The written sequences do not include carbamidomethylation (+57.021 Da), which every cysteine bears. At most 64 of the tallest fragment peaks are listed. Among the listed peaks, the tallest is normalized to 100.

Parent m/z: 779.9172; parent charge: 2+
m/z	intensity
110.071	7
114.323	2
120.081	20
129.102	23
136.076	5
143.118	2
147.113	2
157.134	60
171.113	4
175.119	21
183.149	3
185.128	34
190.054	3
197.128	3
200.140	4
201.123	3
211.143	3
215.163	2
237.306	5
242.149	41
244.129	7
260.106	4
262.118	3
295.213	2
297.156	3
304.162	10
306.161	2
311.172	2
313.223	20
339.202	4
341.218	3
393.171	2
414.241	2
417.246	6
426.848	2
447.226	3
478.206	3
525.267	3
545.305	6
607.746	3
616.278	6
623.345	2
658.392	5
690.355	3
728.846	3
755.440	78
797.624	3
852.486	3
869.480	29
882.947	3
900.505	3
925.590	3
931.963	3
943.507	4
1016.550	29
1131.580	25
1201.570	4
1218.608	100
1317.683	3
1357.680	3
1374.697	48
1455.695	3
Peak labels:
175.119  y1 +R
304.162  y2 +E
417.246  y3 +I
545.305  y4 +Q
658.392  y5 +L
755.440  y6 +P
869.480  y7 +N
1016.550  y8 +F
1131.580  y9 +N(deam)
1218.608  y10 +S
1317.683  y11 +V
1374.697  y12 +G
185.128  b2 +AI
242.149  b3 +G
341.218  b4 +V
690.355  b7 +SN(deam)F
1201.570  y10-17
1357.680  y12-17
525.267  b6-18
157.134  a2
313.223  a4
143.118  internal IG-28
171.113  internal IG
183.149  internal PL-28
211.143  internal PL
244.129  internal GVS
262.118  internal FN
339.202  internal PLQ
120.081  imm F
Best match: AIGVSN(deam)FNPLQIER
Estimated probability: 99%
Not ruled out: n/a
Formula: C69H111N19O22
Error: +3.0 ppm
Explained intensity: 83%
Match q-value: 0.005

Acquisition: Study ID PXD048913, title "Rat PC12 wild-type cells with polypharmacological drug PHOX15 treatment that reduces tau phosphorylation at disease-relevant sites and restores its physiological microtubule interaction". The sample comes from Rattus norvegicus. Peptides were generated by digestion with trypsin. Spectrometer: Q Exactive.